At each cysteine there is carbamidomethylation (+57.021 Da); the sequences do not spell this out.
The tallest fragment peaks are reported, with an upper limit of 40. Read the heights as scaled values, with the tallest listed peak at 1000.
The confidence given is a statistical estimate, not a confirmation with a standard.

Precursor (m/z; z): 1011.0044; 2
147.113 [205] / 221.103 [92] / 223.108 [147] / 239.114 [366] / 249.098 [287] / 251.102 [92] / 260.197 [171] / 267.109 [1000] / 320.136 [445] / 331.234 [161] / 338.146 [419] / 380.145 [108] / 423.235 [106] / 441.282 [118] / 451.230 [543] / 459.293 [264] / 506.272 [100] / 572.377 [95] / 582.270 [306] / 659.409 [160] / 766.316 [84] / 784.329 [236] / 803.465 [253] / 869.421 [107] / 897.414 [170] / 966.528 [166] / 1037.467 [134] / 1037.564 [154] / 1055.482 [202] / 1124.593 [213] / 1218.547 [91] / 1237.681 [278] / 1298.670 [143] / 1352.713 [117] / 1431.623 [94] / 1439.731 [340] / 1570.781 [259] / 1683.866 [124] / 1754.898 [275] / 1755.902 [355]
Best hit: HEALMSDLSAYGSSIQALK
Assignment confidence: firm
Lower-ranked matches: none close
Monoisotopic mass: 2019.9935 Da
Mass error: +0.3 ppm
Explained intensity: 92%
Cleavages seen: 16 of 18
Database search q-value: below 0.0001
Measured neutral mass: 2019.994 Da
Stretches of unproven order: H1-E2, G12-S13
Peak identities: 147.113 (y1) | 239.114 (a2) | 249.098 (b2-H2O) | 260.197 (y2) | 267.109 (b2) | 320.136 (b3-H2O) | 331.234 (y3) | 338.146 (b3) | 423.235 (a4) | 441.282 (y4-H2O) | 451.230 (b4) | 459.293 (y4) | 572.377 (y5) | 582.270 (b5) | 659.409 (y6) | 766.316 (b7-H2O) | 784.329 (b7) | 803.465 (y8) | 869.421 (a8) | 897.414 (b8) | 966.528 (y9) | 1037.467 (b10-H2O) | 1037.564 (y10) | 1055.482 (b10) | 1124.593 (y11) | 1218.547 (b11) | 1237.681 (y12) | 1352.713 (y13) | 1431.623 (b14-H2O) | 1439.731 (y14) | 1570.781 (y15) | 1683.866 (y16) | 1754.898 (y17) | 1755.902 (y17 13C)

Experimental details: In terms of species, the sample is from Dicentrarchus labrax. European seabass juveniles were fed plant-based diets with four dietary methionine levels (0.77%, 1%, 1.36% and 1.66% w/w; 1% is the reference diet) for 85 days in triplicate tanks. Liver proteomes of three fish per tank (nine per diet) were compared by label-free shotgun proteomics to assess the hepatic response to methionine supplementation. Sample conditions: material: liver; time: 85 days of feeding. The digest was prepared with trypsin. The instrument in this experiment was Q Exactive.